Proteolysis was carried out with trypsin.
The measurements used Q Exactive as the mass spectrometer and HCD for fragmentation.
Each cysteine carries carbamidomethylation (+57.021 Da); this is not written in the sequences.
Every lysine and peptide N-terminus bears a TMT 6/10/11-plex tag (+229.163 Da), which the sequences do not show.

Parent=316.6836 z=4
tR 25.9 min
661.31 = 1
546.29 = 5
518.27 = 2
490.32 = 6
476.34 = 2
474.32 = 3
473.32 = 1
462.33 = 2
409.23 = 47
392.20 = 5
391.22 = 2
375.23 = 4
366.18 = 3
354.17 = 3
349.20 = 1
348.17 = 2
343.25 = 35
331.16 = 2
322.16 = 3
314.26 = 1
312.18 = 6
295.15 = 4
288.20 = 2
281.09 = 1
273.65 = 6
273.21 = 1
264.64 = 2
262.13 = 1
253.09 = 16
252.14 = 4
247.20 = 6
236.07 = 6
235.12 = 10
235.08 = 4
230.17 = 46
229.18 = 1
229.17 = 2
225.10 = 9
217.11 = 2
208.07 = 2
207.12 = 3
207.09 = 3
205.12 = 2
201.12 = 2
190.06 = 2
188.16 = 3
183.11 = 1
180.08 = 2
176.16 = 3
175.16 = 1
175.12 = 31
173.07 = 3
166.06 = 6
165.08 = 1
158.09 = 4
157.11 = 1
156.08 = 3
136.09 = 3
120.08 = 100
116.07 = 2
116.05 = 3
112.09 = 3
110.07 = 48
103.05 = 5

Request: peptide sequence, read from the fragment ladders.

Precursor neutral mass is 1262.705 Da (m/z 316.6836, charge state 4+).

The y-ion series, read from the C-terminus, with a start of 19.018 (water plus a proton):
y1 175.12: +156.10 = R
y2 312.18: +137.06 = H
y3 409.23: +97.05 = P
y4 546.29: +137.06 = H
y5 661.31: +115.02 = D
Remaining mass between the last y ion and MH+: 602.40 = an unassigned stretch

b ions read from the N-terminal end; the starting point is a proton (1.007):
b1 343.25: +342.24 = L/I with the terminal +229.16
b2 490.32: +147.07 = F

Across the two ladders, b 490.32 to the complement of y 661.31: 113.09 = L/I

Match = LFLDHPHR, mass (calc.) = 1262.709 Da. The mass differences alone cannot distinguish L from I.

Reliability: 99%
Annotation:
ion	m/z
Imm-H	110.07
Imm-R-17	112.09
Imm-F	120.08
y1-18	157.11
y1-17	158.09
y1	175.12
y3(2+)	205.12
int(HP-28)	207.12
int(DH-28)	225.10
cleaved tag	230.17
int(HP)	235.12
int(DH)	253.09
y4(2+)	273.65
y2-17	295.15
y2	312.18
y5-18(2+)	322.16
y5(2+)	331.16
b1	343.25
int(LDH)	366.18
y3-18	391.22
y3-17	392.20
y3	409.23
a2	462.33
b2	490.32
y4	546.29
y5	661.31